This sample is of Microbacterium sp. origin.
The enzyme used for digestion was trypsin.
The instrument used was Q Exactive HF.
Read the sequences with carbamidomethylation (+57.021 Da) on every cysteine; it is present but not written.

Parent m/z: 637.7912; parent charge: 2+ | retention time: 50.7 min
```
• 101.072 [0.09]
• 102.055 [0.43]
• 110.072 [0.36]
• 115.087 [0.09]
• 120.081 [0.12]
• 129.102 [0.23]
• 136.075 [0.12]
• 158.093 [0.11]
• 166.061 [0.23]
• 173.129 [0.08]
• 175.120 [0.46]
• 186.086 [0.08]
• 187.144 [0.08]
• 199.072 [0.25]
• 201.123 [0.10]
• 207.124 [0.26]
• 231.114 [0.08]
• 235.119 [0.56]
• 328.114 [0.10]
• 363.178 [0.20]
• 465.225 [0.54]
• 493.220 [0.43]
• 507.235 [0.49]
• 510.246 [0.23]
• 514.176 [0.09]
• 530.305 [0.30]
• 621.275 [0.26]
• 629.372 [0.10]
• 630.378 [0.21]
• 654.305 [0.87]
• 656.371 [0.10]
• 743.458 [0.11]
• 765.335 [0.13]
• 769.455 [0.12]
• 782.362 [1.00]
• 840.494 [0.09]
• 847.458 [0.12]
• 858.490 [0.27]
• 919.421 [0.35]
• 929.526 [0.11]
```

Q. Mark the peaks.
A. y_1 +R 175.120, y_3 +GM 363.178, y_5 +SG 507.235, y_6 +F 654.305, y_7 +Q 782.362, y_8 +H 919.421, b_4 493.220, b_5 +Q 621.275, y_1-NH3 158.093, y_7-NH3 765.335, a_2 231.114, a_4 465.225, internal PH-CO 207.124, internal PH 235.119, internal FPHQ 510.246, Q immonium 101.072, H immonium 110.072, F immonium 120.081

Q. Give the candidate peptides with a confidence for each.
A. [Gln->pyro-Glu]-QFPHQFSGGMR [99%]

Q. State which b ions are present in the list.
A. b4 and b5.

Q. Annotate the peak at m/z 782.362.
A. The m/z 782.362 peak is y_7, meaning the last 7 residues (QFSGGMR), charge 1+.